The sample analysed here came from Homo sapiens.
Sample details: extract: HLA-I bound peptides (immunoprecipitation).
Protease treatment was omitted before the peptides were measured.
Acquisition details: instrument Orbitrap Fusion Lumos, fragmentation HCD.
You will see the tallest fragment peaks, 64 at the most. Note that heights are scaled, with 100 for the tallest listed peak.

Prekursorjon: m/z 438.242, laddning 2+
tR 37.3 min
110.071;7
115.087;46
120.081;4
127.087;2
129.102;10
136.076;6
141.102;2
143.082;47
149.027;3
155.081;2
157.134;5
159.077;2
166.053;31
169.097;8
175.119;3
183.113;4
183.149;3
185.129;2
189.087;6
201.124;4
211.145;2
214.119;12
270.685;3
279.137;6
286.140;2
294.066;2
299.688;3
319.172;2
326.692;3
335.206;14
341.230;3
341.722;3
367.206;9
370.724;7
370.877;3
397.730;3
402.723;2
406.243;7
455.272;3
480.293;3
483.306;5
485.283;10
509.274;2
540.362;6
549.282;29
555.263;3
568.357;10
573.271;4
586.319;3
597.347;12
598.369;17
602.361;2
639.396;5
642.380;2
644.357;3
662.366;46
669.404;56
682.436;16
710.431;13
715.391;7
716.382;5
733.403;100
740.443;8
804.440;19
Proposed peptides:
1) AAALRNLM[Oxidation] (99%)
Theoretical neutral mass: 874.4695 Da; Protein: Adenomatous polyposis coli protein (APC, P25054); Protein positions: 723-730; Precursor neutral mass: 874.469 Da
Fragment matches:
- 115.087: a2
- 143.082: b2
- 157.134: int. AL-28
- 166.053: y1
- 185.129: int. AL
- 214.119: b3
- 279.137: y2
- 335.206: y6-64^2
- 341.230: int. ALR
- 367.206: y6^2
- 370.724: y7-64^2
- 402.723: y7^2
- 406.243: parent-64^2
- 455.272: int. ALRN
- 483.306: b5
- 485.283: y4-64
- 549.282: y4
- 597.347: b6
- 598.369: y5-64
- 662.366: y5
- 669.404: y6-64
- 682.436: a7
- 710.431: b7
- 716.382: y6-17
- 733.403: y6
- 740.443: y7-64
- 804.440: y7